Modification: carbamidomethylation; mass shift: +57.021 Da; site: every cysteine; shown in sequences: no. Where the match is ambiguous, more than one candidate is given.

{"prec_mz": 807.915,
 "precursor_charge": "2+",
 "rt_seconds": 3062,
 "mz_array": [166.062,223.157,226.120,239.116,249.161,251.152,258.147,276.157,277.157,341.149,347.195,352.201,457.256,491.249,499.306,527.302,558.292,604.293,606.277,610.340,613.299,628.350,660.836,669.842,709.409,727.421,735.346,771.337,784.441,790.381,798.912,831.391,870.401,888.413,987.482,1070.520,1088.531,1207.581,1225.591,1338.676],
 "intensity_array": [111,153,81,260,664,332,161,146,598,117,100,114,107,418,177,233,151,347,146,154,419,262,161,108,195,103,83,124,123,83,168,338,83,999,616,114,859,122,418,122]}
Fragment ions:
m/z 276.157: y2 +EK
m/z 347.195: y3 +A
m/z 491.249: y5 +GS
m/z 606.277: y6 +D
m/z 831.391: y8 +PQ
m/z 888.413: y9 +G
m/z 987.482: y10 +V
m/z 1088.531: y11 +T
m/z 1225.591: y12 +H
m/z 613.299: y12^2
m/z 1338.676: y13 +I
m/z 669.842: y13^2
m/z 277.157: b2 +YI
m/z 527.302: b4 +IH
m/z 628.350: b5 +T
m/z 727.421: b6 +V
m/z 784.441: b7 +G
m/z 258.147: y2-H2O
m/z 870.401: y9-H2O
m/z 1070.520: y11-H2O
m/z 1207.581: y12-H2O
m/z 604.293: y12-H2O^2
m/z 660.836: y13-H2O^2
m/z 610.340: b5-H2O
m/z 709.409: b6-H2O
m/z 249.161: a2
m/z 499.306: a4
m/z 798.912: precursor-H2O^2
m/z 223.157: internal-IH-CO
m/z 226.120: internal-PQ
m/z 239.116: internal-HT
m/z 251.152: internal-IH
m/z 341.149: internal-PQD
m/z 352.201: internal-IHT
Call: YIIHTVGPQDGSAEK
Estimated probability: 99%
Mods: none
Formula: C71H111N19O24
Share of listed intensity explained: 93%
Bond coverage: 10 of 14
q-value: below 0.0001
Source protein: LRP16 protein (732954, Q1HPZ5)
Location: 179-193

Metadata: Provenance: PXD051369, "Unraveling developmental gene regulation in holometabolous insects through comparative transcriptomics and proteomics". The biological source of the sample is Bombyx mori. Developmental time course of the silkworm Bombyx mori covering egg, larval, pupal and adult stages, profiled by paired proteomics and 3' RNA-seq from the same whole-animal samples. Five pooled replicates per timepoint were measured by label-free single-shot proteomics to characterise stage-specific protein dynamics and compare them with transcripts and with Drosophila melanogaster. Sample details: material: whole animal; time: egg, freshly laid (white); stage: egg. The protein sample was treated with trypsin for digestion. MS instrument: Orbitrap Exploris 480 | fragmentation: HCD.